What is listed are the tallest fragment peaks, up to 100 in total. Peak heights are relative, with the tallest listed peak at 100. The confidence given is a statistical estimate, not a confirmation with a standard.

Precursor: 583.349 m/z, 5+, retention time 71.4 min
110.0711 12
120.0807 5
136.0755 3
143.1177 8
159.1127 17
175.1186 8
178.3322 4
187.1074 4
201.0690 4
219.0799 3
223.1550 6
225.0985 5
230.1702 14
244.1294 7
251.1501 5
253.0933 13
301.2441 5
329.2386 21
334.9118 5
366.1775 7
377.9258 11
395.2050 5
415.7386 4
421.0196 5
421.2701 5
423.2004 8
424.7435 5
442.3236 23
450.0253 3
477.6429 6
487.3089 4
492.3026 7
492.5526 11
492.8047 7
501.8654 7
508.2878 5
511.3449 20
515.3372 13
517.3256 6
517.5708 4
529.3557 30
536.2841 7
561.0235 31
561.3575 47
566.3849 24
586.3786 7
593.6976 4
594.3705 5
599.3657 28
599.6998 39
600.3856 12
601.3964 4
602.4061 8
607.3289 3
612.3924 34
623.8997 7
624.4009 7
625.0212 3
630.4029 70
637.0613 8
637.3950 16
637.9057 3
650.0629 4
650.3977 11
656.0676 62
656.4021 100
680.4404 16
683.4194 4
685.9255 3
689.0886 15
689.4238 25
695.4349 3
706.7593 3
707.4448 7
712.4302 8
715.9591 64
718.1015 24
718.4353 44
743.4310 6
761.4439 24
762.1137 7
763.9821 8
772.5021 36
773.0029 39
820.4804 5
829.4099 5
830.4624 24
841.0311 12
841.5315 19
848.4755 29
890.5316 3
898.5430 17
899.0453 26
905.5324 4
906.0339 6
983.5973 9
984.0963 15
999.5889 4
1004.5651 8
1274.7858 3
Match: (+229.16)-VISTMSVGIDHLALDEIK(+229.16)K(+229.16)R (99%)
Chemical formula: C121[13C]12H229N30[15N]3O36S
Calculated monoisotopic mass: 2911.7137 Da
Share of listed intensity explained: 86%
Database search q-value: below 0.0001
Organism: Homo sapiens
Neutral mass: 2911.709 Da
Residues the ladder does not order: I17-K19
Peak labels:
  656.4021 y13+++ M+1
  630.4029 b4
  715.9591 y8++
  656.0676 y13+++
  561.3575 y10+++ M+1
  718.4353 y15+++ M+1
  773.0029 y9++ M+1
  599.6998 y11+++ M+1
  772.5021 y9++
  612.3924 b4-H2O
  561.0235 y10+++
  529.3557 b3
  848.4755 b6
  599.3657 y11+++
  899.0453 y11++ M+1
  689.4238 y14+++ M+1
  830.4624 b6-H2O
  566.3849 y5++
  718.1015 y15+++
  761.4439 b5
  442.3236 b2
  329.2386 b1
  511.3449 b3-H2O
  841.5315 y10++ M+1
  159.1127 int(SV-CO)
  898.5430 y11++
  680.4404 y7++
  637.3950 y12+++ M+1
  984.0963 y13++ M+1
  689.0886 y14+++
  230.1702 cleaved tag
  515.3372 y9+++
  253.0933 int(DH)
  110.0711 immonium H
  841.0311 y10++
  377.9258 y5+++
  983.5973 y13++
  423.2004 int(GIDH)
  637.0613 y12+++
  1004.5651 b8
  602.4061 a4
  763.9821 y9-NH3++
  175.1186 y1
  624.4009 y6++ M+1
  366.1775 int(IDH)
  707.4448 y8-NH3++
  244.1294 int(SVG)
  623.8997 y6++
  501.8654 y4++
  743.4310 b5-H2O
  223.1550 int(HL-CO)
  477.6429 y8+++
  301.2441 a1
  251.1501 int(HL)
  820.4804 a6
  225.0985 int(DH-CO)
  334.9118 y4+++
  187.1074 int(SV)
  201.0690 int(MS-H2O)
  219.0799 int(MS)

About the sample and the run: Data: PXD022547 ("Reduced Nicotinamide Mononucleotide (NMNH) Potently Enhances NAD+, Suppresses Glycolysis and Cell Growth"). The sample material stems from Homo sapiens. Proteins were subjected to digestion with trypsin. Mass spectrometer Orbitrap Fusion Lumos, fragmentation HCD.